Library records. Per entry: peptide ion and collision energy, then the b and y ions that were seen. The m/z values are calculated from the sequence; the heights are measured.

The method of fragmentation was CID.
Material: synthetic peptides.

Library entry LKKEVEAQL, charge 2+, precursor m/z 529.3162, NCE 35
1) 242.186 24 <b2+>
2) 260.160 9 <y2+>
3) 331.198 10 <y3+>
4) 364.221 3 <b6++>
5) 370.281 4 <b3+>
6) 399.740 5 <b7++>
7) 408.727 10 <y7++>
8) 460.240 7 <y4+>
9) 463.769 100 <b8++>
10) 472.774 39 <y8++>
11) 499.324 9 <b4+>
12) 559.309 4 <y5+>
13) 598.392 28 <b5+>
14) 688.351 3 <y6+>
15) 727.435 27 <b6+>
16) 798.472 23 <b7+>
17) 816.446 40 <y7+>
18) 926.531 6 <b8+>
19) 944.541 3 <y8+>

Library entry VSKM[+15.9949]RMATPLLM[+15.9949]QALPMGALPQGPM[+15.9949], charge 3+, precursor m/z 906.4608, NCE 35
1) 263.106 3 <y2+>
2) 320.127 6 <y3+>
3) 461.236 1 <b8++>
4) 509.762 3 <b9++>
5) 545.239 28 <y5+>
6) 566.304 2 <b10++>
7) 622.846 7 <b11++>
8) 658.323 5 <y6+>
9) 696.364 2 <b12++>
10) 760.393 2 <b13++>
11) 786.381 2 <y8+>
12) 795.912 3 <b14++>
13) 820.417 4 <b7+>
14) 852.454 19 <b15++>
15) 921.464 3 <b8+>
16) 966.501 5 <b17++>
17) 995.011 2 <b18++>
18) 1014.475 10 <y10+>
19) 1030.530 34 <b19++>
20) 1087.072 100 <b20++>
21) 1127.559 2 <y11+>
22) 1135.598 2 <b21++>
23) 1199.628 39 <b22++>
24) 1202.090 1 <y22++>
25) 1228.138 34 <b23++>
26) 1244.685 2 <b11+>
27) 1473.690 2 <y14+>

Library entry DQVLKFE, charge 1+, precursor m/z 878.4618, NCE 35
1) 295.129 2 <y2+>
2) 343.161 29 <b3+>
3) 423.224 13 <y3+>
4) 456.245 24 <b4+>
5) 536.308 12 <y4+>
6) 584.340 8 <b5+>
7) 635.376 4 <y5+>
8) 731.409 100 <b6+>
9) 763.435 17 <y6+>

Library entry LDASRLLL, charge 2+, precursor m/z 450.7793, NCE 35
1) 132.102 8 <y1+>
2) 229.118 54 <b2+>
3) 245.186 12 <y2+>
4) 272.148 2 <b5++>
5) 300.155 8 <b3+>
6) 301.205 2 <y5++>
7) 328.690 11 <b6++>
8) 336.724 10 <y6++>
9) 358.270 5 <y3+>
10) 385.232 100 <b7++>
11) 387.187 4 <b4+>
12) 394.237 14 <y7++>
13) 514.371 5 <y4+>
14) 543.289 9 <b5+>
15) 601.403 23 <y5+>
16) 656.373 30 <b6+>
17) 672.440 92 <y6+>
18) 769.457 73 <b7+>
19) 787.467 14 <y7+>

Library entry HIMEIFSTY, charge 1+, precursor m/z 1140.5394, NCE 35
1) 382.191 3 <b3+>
2) 511.233 26 <b4+>
3) 517.229 1 <y4+>
4) 624.317 64 <b5+>
5) 630.313 4 <y5+>
6) 759.356 3 <y6+>
7) 771.386 100 <b6+>
8) 858.418 51 <b7+>
9) 890.396 6 <y7+>
10) 959.466 91 <b8+>
11) 1003.480 1 <y8+>

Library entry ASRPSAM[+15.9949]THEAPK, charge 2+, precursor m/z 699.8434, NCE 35
1) 244.166 27 <y2+>
2) 315.203 33 <y3+>
3) 444.245 13 <y4+>
4) 542.758 40 <y10++>
5) 578.264 80 <b11++>
6) 626.791 13 <b12++>
7) 682.352 13 <y6+>
8) 717.335 7 <b7+>
9) 818.383 7 <b8+>
10) 955.441 13 <b9+>
11) 1084.484 73 <b10+>
12) 1155.521 100 <b11+>

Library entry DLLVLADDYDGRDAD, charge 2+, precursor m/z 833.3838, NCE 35
1) 320.109 3 <y3+>
2) 342.202 21 <b3+>
3) 441.271 26 <b4+>
4) 463.678 1 <y8++>
5) 476.210 7 <y4+>
6) 533.231 12 <y5+>
7) 554.355 25 <b5+>
8) 556.710 4 <y10++>
9) 613.252 4 <y11++>
10) 625.392 23 <b6+>
11) 648.258 27 <y6+>
12) 662.786 5 <y12++>
13) 673.833 6 <b12++>
14) 719.328 19 <y13++>
15) 731.346 63 <b13++>
16) 740.419 11 <b7+>
17) 766.865 100 <b14++>
18) 775.870 9 <y14++>
19) 811.322 44 <y7+>
20) 855.446 8 <b8+>
21) 926.349 16 <y8+>
22) 1018.509 16 <b9+>
23) 1041.376 39 <y9+>
24) 1112.413 39 <y10+>
25) 1133.536 8 <b10+>
26) 1190.558 6 <b11+>
27) 1225.497 39 <y11+>
28) 1324.565 8 <y12+>
29) 1346.659 18 <b12+>
30) 1437.649 1 <y13+>
31) 1461.686 3 <b13+>

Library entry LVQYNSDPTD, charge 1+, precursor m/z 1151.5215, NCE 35
1) 332.145 3 <y3+>
2) 341.218 2 <b3+>
3) 504.282 3 <b4+>
4) 618.325 13 <b5+>
5) 648.247 6 <y6+>
6) 705.357 13 <b6+>
7) 811.310 20 <y7+>
8) 820.384 100 <b7+>
9) 939.369 15 <y8+>
10) 1018.484 28 <b9+>
11) 1038.438 4 <y9+>

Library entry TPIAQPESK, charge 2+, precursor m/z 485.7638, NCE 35
1) 199.108 13 <b2+>
2) 234.145 23 <y2+>
3) 294.653 4 <y5++>
4) 312.192 22 <b3+>
5) 383.229 14 <b4+>
6) 386.714 27 <y7++>
7) 435.240 100 <y8++>
8) 460.240 45 <y4+>
9) 511.287 18 <b5+>
10) 588.299 26 <y5+>
11) 659.336 82 <y6+>
12) 737.383 30 <b7+>
13) 772.420 60 <y7+>
14) 824.415 2 <b8+>
15) 869.473 4 <y8+>

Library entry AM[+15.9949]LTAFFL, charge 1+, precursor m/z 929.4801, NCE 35
1) 332.164 2 <b3+>
2) 426.239 1 <y3+>
3) 433.212 7 <b4+>
4) 497.276 1 <y4+>
5) 504.249 15 <b5+>
6) 598.324 6 <y5+>
7) 651.317 67 <b6+>
8) 711.408 9 <y6+>
9) 798.385 100 <b7+>

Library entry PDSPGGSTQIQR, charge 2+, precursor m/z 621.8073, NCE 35
1) 213.087 14 <b2+>
2) 300.119 32 <b3+>
3) 303.178 11 <y2+>
4) 395.214 2 <y7++>
5) 397.172 3 <b4+>
6) 416.262 10 <y3+>
7) 423.725 2 <y8++>
8) 454.193 3 <b5+>
9) 472.251 55 <y9++>
10) 511.215 6 <b6+>
11) 515.767 100 <y10++>
12) 544.320 10 <y4+>
13) 573.281 6 <y11++>
14) 598.247 9 <b7+>
15) 645.368 16 <y5+>
16) 699.294 4 <b8+>
17) 732.400 10 <y6+>
18) 789.421 22 <y7+>
19) 827.353 3 <b9+>
20) 846.443 24 <y8+>
21) 940.437 8 <b10+>
22) 943.496 94 <y9+>
23) 1030.528 29 <y10+>
24) 1068.496 5 <b11+>
25) 1145.555 6 <y11+>

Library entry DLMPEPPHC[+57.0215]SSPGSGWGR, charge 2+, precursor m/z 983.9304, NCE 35
1) 475.241 1 <y4+>
2) 594.254 12 <y11++>
3) 642.781 2 <y12++>
4) 691.307 100 <y13++>
5) 716.347 8 <y7+>
6) 746.813 2 <b14++>
7) 755.828 2 <y14++>
8) 803.379 3 <y8+>
9) 804.355 43 <y15++>
10) 869.875 13 <y16++>
11) 890.411 6 <y9+>
12) 917.419 2 <b8+>
13) 926.417 13 <y17++>
14) 1050.442 6 <y10+>
15) 1077.449 2 <b9+>
16) 1164.481 1 <b10+>
17) 1187.501 2 <y11+>
18) 1251.513 3 <b11+>
19) 1284.554 3 <y12+>
20) 1381.607 15 <y13+>
21) 1607.702 4 <y15+>